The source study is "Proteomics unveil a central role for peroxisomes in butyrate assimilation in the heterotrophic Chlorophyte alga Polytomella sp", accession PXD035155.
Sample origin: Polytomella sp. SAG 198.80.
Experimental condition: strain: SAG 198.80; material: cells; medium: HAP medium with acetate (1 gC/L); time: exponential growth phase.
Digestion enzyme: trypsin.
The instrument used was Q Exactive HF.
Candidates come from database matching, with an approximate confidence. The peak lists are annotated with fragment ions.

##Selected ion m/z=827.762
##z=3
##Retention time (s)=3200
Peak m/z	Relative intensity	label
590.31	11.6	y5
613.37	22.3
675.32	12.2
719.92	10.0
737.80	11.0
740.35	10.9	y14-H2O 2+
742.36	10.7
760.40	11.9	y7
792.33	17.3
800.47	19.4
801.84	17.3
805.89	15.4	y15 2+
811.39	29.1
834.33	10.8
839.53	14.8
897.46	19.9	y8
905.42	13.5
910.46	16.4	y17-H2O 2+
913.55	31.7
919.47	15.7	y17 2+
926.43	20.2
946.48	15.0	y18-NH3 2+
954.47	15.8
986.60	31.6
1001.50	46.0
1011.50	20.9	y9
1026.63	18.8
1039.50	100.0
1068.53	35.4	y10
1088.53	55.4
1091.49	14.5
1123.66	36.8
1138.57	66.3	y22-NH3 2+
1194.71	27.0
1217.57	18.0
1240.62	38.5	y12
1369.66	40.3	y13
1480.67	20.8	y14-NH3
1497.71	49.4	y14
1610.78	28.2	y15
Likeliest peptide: TSIGTIANLLQETAGNHAVATWGR (90%)
Modifications: none; Monoisotopic mass: 2480.2772 Da; Intensity explained: 41%; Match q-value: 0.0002; Residues the ladder does not order: T1-A7, N8-L9, T13-A14, A18-V19, A20-R24